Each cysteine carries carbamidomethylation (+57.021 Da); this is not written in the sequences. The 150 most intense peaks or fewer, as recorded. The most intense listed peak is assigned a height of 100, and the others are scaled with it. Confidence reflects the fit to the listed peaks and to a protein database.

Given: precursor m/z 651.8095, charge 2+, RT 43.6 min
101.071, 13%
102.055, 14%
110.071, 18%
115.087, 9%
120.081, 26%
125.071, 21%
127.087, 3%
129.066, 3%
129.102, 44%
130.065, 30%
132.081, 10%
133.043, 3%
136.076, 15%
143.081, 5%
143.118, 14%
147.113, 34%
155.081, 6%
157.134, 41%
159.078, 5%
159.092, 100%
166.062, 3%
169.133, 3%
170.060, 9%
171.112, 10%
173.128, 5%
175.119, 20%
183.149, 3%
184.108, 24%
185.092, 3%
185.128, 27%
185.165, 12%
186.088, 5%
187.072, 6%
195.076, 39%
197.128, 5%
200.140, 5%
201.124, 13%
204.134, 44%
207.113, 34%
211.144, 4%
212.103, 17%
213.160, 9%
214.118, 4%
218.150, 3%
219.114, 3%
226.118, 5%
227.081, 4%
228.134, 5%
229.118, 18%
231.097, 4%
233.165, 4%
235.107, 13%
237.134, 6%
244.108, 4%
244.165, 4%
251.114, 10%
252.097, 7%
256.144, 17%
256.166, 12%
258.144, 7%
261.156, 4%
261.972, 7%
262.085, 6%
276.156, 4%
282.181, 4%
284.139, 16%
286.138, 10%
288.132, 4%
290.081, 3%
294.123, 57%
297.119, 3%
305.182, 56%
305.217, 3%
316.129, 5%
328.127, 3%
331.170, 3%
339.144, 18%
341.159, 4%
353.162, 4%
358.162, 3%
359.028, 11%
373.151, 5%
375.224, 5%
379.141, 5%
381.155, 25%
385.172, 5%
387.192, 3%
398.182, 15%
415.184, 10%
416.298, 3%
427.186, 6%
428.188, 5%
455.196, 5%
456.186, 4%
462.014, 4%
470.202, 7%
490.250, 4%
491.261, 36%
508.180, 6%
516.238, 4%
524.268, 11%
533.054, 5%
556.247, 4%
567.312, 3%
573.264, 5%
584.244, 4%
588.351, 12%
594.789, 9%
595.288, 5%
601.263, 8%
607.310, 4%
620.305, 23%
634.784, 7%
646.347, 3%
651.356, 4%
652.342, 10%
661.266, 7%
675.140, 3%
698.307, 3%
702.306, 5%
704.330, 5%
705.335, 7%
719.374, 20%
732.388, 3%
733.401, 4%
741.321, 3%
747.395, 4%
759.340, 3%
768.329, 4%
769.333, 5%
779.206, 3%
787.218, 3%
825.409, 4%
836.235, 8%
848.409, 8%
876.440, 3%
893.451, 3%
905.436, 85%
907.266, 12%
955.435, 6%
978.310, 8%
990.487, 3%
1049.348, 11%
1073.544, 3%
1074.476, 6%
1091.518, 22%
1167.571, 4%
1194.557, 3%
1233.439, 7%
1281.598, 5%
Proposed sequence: NPWGEVEWTGK
Reliability: 99%
Molecular formula: C60H83N15O18
Calculated monoisotopic mass: 1301.6041 Da
Share of listed intensity explained: 41%
Source protein: Calpain-2 catalytic subunit (CAPN2, A0A8C0SUD0)
Order taken from the database: none
Ions assigned: y1 at 147.113 | y2 at 204.134 | y3 at 305.182 | y4 at 491.261 | y5 at 620.305 | y6 at 719.374 | y7 at 848.409 | y8 at 905.436 | y9 at 1091.518 | y10^2+ at 594.789 | b2 at 212.103 | b3 at 398.182 | b5 at 584.244 | y1-H2O at 129.102 | b2-NH3 at 195.076 | b3-NH3 at 381.155 | a2 at 184.108 | a5 at 556.247 | int. GEV at 286.138 | int. PWG at 341.159 | int. EVE at 358.162 | int. WGE at 373.151 | int. GEVE at 415.184 | int. PWGE at 470.202 | E immonium at 102.055 | W immonium at 159.092 | y10^2+ isotope at 595.288

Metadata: The biological material was derived from Canis lupus familiaris. Sample details: strain: adipose-derived mesenchymal stem cells; material: secretome (conditioned culture medium); health: healthy donor; medium: serum-free DMEM low glucose, 48 h; extract: TCA/deoxycholate protein precipitation, trypsin digest. Proteins were cut into peptides with trypsin. Tandem mass spectra were obtained on Q Exactive Plus.